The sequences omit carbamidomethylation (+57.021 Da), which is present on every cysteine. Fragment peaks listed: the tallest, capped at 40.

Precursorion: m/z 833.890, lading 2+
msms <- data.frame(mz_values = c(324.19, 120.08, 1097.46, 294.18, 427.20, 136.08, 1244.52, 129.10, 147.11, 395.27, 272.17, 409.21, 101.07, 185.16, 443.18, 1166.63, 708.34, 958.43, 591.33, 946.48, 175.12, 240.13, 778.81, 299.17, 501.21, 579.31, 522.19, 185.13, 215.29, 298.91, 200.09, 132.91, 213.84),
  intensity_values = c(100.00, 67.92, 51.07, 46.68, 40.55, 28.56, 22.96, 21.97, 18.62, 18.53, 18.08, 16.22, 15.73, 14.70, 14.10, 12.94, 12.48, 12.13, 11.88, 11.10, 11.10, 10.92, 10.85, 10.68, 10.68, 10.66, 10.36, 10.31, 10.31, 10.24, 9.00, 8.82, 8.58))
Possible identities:
  (pyro)-QVLVFNCDEGIDFK [99%]
Modifications: cyclisation to pyroglutamate on the N-terminus | Formula: C75H111N17O24S | Backbone bonds with an ion: 8 of 13 | Neutral mass: 1665.765 Da
Identified fragments: b3 324.19, imm F 120.08, y9 1097.46, y2 294.18, y10 1244.52, y1-H2O 129.10, y1 147.11, y3 409.21, imm Q 101.07, y6 708.34, y5 579.31

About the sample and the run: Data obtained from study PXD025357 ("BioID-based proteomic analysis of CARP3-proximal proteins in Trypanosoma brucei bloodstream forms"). Species sampled: Trypanosoma brucei. Proteins were proteolysed with trypsin. Spectra from Q Exactive. Note that fragments of known charge are reported as if singly charged.